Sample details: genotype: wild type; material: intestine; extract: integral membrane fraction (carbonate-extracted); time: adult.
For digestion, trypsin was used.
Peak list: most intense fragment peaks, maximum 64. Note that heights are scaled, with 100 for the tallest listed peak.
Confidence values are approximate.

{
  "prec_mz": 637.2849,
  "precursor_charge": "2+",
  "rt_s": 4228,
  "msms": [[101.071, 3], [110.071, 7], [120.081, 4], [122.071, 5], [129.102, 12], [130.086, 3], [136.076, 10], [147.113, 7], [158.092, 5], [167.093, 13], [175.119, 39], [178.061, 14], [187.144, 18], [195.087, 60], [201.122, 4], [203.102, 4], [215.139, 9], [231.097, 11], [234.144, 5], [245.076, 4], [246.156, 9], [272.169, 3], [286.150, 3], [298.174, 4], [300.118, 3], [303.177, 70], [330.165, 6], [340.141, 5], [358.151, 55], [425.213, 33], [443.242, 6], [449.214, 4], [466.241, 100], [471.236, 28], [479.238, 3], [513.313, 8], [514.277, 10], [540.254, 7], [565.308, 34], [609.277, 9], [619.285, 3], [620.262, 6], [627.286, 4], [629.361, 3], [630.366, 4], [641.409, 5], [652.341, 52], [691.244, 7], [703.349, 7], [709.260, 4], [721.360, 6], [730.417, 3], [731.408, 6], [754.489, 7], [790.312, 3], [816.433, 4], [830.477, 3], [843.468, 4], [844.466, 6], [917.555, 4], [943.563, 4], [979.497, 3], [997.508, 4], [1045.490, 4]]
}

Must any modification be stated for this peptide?
Yes; trioxidation on C5.

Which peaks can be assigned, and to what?
  110.071 immonium H
  136.076 immonium Y
  158.092 y1-17
  167.093 a2
  175.119 y1
  195.087 b2
  246.156 y2
  286.150 y3-17
  303.177 y3
  340.141 b3-18
  358.151 b3
  443.242 a4
  449.214 y4-17
  466.241 y4
  471.236 b4
  565.308 y5
  652.341 y6
  691.244 b6-18
  709.260 b6
  790.312 b7-18

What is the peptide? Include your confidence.
GHYLC(triox)SVYGAR, probable, 90%

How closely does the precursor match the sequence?
The m/z calculates to 637.2851, so the error is -0.4 ppm.

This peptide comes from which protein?
Dehydrogenase/reductase SDR family member 1 (Dhrs1, Q99L04), residues 126 to 136.